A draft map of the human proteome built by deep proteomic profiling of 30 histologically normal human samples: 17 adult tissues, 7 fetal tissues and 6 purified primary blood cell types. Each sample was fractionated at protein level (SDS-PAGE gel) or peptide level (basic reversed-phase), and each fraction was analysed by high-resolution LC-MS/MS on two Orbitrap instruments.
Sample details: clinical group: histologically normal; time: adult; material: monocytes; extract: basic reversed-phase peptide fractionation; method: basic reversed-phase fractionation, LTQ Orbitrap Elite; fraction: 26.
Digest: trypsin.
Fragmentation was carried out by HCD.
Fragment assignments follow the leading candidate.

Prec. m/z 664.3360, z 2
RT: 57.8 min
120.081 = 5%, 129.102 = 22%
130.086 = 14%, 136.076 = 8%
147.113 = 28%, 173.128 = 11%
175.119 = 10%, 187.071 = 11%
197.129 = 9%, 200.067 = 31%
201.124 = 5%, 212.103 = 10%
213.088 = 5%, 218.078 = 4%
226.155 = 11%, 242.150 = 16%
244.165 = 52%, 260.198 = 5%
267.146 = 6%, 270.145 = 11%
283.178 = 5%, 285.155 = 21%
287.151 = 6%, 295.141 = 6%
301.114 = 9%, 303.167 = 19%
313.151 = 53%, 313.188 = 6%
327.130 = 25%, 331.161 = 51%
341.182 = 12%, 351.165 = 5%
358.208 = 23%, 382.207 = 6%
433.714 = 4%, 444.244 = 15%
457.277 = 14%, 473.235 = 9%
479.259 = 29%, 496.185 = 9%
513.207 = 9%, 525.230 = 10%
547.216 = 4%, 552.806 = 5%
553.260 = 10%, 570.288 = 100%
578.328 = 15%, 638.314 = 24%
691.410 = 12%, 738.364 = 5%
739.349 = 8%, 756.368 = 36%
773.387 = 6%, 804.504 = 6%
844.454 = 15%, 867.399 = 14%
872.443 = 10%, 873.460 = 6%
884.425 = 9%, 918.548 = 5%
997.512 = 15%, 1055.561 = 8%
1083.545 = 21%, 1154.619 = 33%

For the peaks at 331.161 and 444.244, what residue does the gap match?
Between the peaks lies a gap of 113.083, matching leucine or isoleucine (L/I), for which the residue mass is 113.084.

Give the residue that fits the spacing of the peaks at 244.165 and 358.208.
The gap amounts to 114.043; the matching residue is asparagine (N) at residue mass 114.043.

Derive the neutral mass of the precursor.
Multiplying (m/z − 1.00728) by 2 gives a neutral mass of 1326.657 Da.

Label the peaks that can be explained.
129.102 [y1-H2O] | 130.086 [y1-NH3] | 147.113 [y1] | 173.128 [int(SI-CO)] | 200.067 [b2-H2O] | 201.124 [int(SI)] | 212.103 [int(NP)] | 213.088 [int(PD)] | 218.078 [b2] | 226.155 [y2-H2O] | 242.150 [int(LQ)] | 244.165 [y2] | 303.167 [a3] | 313.151 [b3-H2O] | 327.130 [int(PDN)] | 331.161 [b3] | 341.182 [y3-NH3] | 358.208 [y3] | 433.714 [y7-H2O^2] | 444.244 [b4] | 473.235 [y4] | 513.207 [int(WPDN)] | 553.260 [y5-NH3] | 570.288 [y5] | 738.364 [y6-H2O] | 756.368 [y6] | 867.399 [y7-NH3] | 884.425 [y7] | 997.512 [y8]

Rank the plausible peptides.
(carb)-SSILQWPDNPK
Assignment confidence: 99%

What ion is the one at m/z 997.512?
m/z 997.512: y8, the last 8 residues (LQWPDNPK), charge 1+.

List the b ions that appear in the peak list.
b2, b3 and b4.

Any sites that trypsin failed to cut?
Count: 0.

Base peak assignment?
At m/z 570.288: y5, corresponding to the last 5 residues (PDNPK), charge 1+.